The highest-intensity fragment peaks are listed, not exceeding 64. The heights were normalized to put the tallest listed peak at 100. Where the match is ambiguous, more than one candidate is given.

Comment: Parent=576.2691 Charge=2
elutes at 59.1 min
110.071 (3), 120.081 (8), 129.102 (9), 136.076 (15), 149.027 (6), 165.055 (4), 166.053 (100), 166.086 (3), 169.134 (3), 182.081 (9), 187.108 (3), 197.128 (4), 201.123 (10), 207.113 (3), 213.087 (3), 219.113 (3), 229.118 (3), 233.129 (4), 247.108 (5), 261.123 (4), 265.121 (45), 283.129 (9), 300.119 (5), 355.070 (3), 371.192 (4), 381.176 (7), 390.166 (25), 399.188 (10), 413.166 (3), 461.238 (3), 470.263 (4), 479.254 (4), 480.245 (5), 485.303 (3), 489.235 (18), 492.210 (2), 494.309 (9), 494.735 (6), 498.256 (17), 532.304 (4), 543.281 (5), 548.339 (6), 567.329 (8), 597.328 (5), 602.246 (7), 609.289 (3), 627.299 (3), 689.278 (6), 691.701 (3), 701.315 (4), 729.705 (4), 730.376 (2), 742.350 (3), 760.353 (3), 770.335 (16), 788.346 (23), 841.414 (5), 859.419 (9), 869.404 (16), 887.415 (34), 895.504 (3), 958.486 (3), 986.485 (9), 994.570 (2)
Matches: {"VPYEPDSVVM(ox)": "very strong, 99%"}
Theoretical neutral mass: 1150.5216 Da
Precursor error: +1.8 ppm
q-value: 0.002
Protein: IST1 homolog (IST1, P53990)
Protein positions: 175-184
Organism: Homo sapiens
Observed mass: 1150.524 Da
Residues the ladder does not order: V1-P2, Y3-E4, P5-D6
Peaks accounted for: 136.08 imm. Y | 166.05 y1 | 169.13 a2 | 187.11 SV internal | 197.13 b2 | 201.12 y2-CH4SO | 213.09 PD internal | 233.13 PY-CO internal | 261.12 PY internal | 265.12 y2 | 300.12 PDS internal | 390.17 PYE internal | 399.19 PDSV internal | 461.24 a4 | 489.24 b4 | 498.26 PDSVV internal | 602.25 PYEPD internal | 689.28 PYEPDS internal | 701.32 b6 | 760.35 a7 | 770.34 b7-H2O | 788.35 b7 | 859.42 a8 | 869.40 b8-H2O | 887.42 b8 | 958.49 a9 | 986.49 b9

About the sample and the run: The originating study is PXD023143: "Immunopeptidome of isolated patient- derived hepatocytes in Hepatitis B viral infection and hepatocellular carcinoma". Sample organism: Homo sapiens. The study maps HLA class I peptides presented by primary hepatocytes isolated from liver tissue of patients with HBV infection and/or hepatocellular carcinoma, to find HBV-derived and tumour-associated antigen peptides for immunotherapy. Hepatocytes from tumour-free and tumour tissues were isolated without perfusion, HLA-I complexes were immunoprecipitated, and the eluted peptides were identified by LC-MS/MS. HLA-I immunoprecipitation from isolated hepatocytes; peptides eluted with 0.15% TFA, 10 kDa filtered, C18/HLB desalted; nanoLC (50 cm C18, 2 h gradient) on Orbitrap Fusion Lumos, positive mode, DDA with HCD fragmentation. The samples were not digested with a protease. Instrument: Orbitrap Fusion Lumos, HCD.